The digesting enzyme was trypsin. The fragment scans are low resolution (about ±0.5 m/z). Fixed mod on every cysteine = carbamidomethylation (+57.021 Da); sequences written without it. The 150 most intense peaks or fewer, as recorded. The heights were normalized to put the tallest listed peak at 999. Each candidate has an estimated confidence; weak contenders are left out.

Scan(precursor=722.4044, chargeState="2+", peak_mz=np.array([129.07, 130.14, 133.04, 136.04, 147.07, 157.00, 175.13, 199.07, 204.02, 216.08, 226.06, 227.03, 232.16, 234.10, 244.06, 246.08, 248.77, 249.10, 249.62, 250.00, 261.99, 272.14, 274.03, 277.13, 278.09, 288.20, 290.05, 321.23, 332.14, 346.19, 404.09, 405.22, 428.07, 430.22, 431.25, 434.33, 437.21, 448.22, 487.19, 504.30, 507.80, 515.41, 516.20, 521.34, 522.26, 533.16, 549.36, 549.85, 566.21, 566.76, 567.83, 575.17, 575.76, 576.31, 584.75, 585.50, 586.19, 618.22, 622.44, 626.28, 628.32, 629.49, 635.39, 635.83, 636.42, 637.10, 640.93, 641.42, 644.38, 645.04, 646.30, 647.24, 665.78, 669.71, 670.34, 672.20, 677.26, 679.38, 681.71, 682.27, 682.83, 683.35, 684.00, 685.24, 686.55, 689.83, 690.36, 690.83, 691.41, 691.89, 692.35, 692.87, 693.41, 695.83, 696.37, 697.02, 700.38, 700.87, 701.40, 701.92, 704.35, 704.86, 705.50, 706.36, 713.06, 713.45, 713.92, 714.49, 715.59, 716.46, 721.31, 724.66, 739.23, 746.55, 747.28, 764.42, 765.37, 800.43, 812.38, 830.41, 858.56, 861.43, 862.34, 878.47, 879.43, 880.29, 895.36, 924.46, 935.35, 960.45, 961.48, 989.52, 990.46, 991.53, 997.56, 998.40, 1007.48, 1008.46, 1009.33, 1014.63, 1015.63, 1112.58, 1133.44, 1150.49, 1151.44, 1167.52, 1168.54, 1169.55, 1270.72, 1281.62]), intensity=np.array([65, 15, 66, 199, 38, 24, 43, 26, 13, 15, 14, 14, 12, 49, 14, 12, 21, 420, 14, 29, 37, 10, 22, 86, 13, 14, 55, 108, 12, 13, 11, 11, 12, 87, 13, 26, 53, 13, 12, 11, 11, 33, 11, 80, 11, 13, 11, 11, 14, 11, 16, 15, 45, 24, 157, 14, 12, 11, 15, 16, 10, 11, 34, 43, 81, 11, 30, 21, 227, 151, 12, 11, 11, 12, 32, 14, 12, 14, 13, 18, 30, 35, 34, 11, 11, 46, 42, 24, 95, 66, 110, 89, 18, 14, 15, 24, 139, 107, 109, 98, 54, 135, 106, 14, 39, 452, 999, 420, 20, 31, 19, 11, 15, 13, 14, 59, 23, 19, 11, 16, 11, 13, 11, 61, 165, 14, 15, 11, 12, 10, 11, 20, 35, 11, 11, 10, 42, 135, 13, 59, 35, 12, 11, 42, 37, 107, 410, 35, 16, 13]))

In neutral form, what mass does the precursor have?
Applying (m/z − 1.00728) × 2 yields 1442.794 Da.

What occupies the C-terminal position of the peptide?
Arginine, i.e. R.

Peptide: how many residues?
The peptide is 12 residues long.

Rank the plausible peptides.
#1 RGTDTLREVQLR - 90%

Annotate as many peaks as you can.
a1 (129.07); y1 (175.13); b4 (430.22); b4 isotope (431.25); y4 (515.41); y5 or b6 (644.38); parent-H2O^2+ (713.45); y8 (1014.63); y8 isotope (1015.63)

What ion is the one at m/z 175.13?
m/z 175.13 is assigned as y1, that is, the last residue (R), charge 1+.

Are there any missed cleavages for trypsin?
The chain stayed uncut after R1 and R7, which makes 2.